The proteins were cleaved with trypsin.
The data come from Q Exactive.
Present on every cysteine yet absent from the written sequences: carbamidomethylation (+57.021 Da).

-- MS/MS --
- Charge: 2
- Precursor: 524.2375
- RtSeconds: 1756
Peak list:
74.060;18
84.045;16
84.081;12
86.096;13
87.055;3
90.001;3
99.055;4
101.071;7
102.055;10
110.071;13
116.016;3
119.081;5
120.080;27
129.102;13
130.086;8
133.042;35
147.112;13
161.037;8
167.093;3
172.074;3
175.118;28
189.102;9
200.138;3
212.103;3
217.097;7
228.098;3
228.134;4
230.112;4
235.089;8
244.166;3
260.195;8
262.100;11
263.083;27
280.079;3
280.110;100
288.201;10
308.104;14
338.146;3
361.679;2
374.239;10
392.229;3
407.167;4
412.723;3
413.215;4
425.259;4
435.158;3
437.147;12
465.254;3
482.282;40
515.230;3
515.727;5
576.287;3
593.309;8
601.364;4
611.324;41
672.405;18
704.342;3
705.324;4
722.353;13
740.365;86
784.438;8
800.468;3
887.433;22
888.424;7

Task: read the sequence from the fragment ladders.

The neutral mass is 1046.460 Da for the 2+ precursor at m/z 524.2375.

y ladder, starting at 19.018 for water plus a proton, read from the C-terminus:
y1 175.118: +156.100 = R
y2 288.201: +113.083 = L/I
y3 425.259: +137.058 = H
y4 482.282: +57.023 = G
y5 611.324: +129.042 = E
y6 740.365: +129.041 = E
y7 887.433: +147.068 = F
From the end of the y ladder to the whole peptide (MH+): 160.03 = C(+57.02)

The b ladder begins at 1.007 (a proton) and is read from the N-terminus:
b2 308.104: +307.097 = a mass that would fit C(+57.02) + F
b3 437.147: +129.043 = E

The assignment is CFEEGHIR, and calculation gives its mass as 1046.460 Da. The steps do not tell L from I, so the letters chosen there are not shown by the ladders.

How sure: 99%
Interpreted peaks:
84.045  imm E-H2O
86.096  imm L/I
102.055  imm E
110.071  imm H
120.080  imm F
133.042  a1
175.118  y1
280.110  a2
288.201  y2
308.104  b2
361.679  y6-H2O++
425.259  y3
437.147  b3
465.254  y4-NH3
482.282  y4
515.230  p-H2O++
515.727  p-NH3++
593.309  y5-H2O
611.324  y5
722.353  y6-H2O
740.365  y6
887.433  y7